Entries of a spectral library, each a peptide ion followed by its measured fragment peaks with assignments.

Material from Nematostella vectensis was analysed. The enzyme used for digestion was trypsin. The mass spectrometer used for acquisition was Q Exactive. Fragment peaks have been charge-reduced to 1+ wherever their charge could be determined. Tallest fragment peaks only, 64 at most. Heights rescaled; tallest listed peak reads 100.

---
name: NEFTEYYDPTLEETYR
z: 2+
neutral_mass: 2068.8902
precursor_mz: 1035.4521
ms2:
  175.119: 4  # y1
  199.070: 1
  213.087: 1  # int DP
  216.097: 8  # a2
  226.082: 5  # b2-H2O
  231.094: 1
  231.114: 3  # int FT-H2O
  232.139: 1
  244.093: 22  # b2
  249.123: 5  # int FT
  299.138: 1
  299.170: 1
  327.137: 1
  338.180: 1  # y2
  360.156: 6  # int EFT-H2O
  370.139: 1
  373.150: 1  # b3-H2O
  374.136: 2  # b3-NH3
  378.166: 3  # int EFT
  391.161: 21  # b3
  394.161: 1  # int TEY
  439.231: 4  # y3
  442.160: 1  # int YYD
  456.182: 1
  457.171: 4
  474.199: 6  # b4-H2O
  475.189: 2
  492.210: 3  # b4
  568.272: 6  # y4
  585.227: 1
  586.213: 1
  598.342: 1
  603.237: 6  # b5-H2O
  621.250: 3  # b5
  697.308: 6  # y5
  725.327: 2  # y11++
  766.302: 1  # b6-H2O
  767.295: 1  # b6-NH3
  784.310: 1  # b6
  810.406: 2  # y6
  911.445: 1  # y7
  990.484: 2  # y8-H2O
  993.543: 1
  1008.498: 100  # y8
  1018.536: 3
  1051.627: 2
  1123.527: 31  # y9
  1286.588: 36  # y10
  1298.635: 1
  1429.848: 47
  1449.648: 25  # y11
  1451.672: 5
  1578.692: 13  # y12
  1679.737: 14  # y13
  1681.735: 4
  1827.826: 1
  1828.856: 1
Confidence in the match: 99%

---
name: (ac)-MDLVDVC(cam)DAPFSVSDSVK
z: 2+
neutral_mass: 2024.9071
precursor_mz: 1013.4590
ms2:
  147.112: 4  # y1
  159.091: 13
  174.058: 7  # b1
  175.120: 8
  183.150: 11
  187.144: 5
  201.123: 21  # int DL-CO
  211.144: 10
  215.139: 10
  219.134: 8
  228.134: 4
  229.118: 15  # int DL
  289.085: 27  # b2
  312.155: 20
  328.186: 10  # int DLV
  330.165: 22
  374.174: 36  # a3
  402.169: 100  # b3
  415.257: 8
  429.271: 11
  443.212: 11  # int DLVD
  448.240: 9  # y4
  501.238: 51  # b4
  535.271: 29  # y5
  585.371: 30
  616.260: 20  # b5
  713.430: 13
  715.333: 12  # b6
  721.369: 8  # y7
  859.411: 8
  860.506: 32
  879.440: 4
  917.448: 4
  940.414: 12
  958.466: 10
  965.495: 62  # y9
  967.451: 8
  1006.496: 12
  1023.562: 13
  1023.991: 14
  1024.516: 11
  1036.535: 20  # y10
  1037.525: 8
  1110.594: 19
  1151.569: 13  # y11
  1153.565: 33
  1180.585: 4
  1197.627: 41
  1224.599: 20
  1279.103: 8
  1280.663: 15
  1281.685: 14
  1311.585: 38  # y12
  1328.662: 26
  1337.685: 4
  1410.657: 18  # y13
  1475.736: 4
  1476.707: 4
  1525.686: 46  # y14
  1785.884: 13
  1916.900: 10
  2146.041: 29
  2246.112: 6
  2449.188: 19
Confidence in the match: 99%